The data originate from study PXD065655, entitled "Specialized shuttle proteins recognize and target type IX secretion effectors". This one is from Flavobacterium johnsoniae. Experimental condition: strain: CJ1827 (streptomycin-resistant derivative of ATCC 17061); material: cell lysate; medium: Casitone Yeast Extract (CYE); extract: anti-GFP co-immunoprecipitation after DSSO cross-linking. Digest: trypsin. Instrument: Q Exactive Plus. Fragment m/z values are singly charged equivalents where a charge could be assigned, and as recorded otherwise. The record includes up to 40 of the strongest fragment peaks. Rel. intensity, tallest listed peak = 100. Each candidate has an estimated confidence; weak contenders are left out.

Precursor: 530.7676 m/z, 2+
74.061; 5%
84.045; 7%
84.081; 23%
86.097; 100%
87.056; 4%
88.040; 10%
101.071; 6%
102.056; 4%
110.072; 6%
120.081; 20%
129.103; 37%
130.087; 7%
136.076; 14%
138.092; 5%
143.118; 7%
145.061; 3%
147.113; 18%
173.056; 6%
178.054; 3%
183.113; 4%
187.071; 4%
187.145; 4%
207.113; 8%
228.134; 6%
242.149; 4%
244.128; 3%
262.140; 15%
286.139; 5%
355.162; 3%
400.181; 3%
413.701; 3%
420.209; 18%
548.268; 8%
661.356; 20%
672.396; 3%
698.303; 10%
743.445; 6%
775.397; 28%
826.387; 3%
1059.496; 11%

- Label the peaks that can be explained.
  - 147.11: y1
- 262.14: y2
- 420.21: y4
- 548.27: y5
- 661.36: y6
- 775.40: y7
- 173.06: b2
- 286.14: b3
- 400.18: b4
- 129.10: y1-H2O
- 130.09: y1-NH3
- 244.13: y2-H2O
- 88.04: a1
- 145.06: a2
- 228.13: LN internal
- 242.15: LQ internal
- 74.06: immonium T
- 84.05: immonium Q-NH3
- 84.08: immonium K-NH3
- 86.10: immonium L/I
- 87.06: immonium N
- 101.07: immonium Q

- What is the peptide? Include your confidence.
  DGLNLQGTN[+0.9840]K
Probability correct: 99%

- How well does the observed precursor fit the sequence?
  theoretical_mz=530.7671; error=+0.9 ppm.

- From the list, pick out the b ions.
  b2, b3 and b4.

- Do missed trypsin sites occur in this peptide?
  None were missed.

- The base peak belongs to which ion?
  The peak at m/z 86.097 is immonium L/I: the immonium ion of leucine or isoleucine.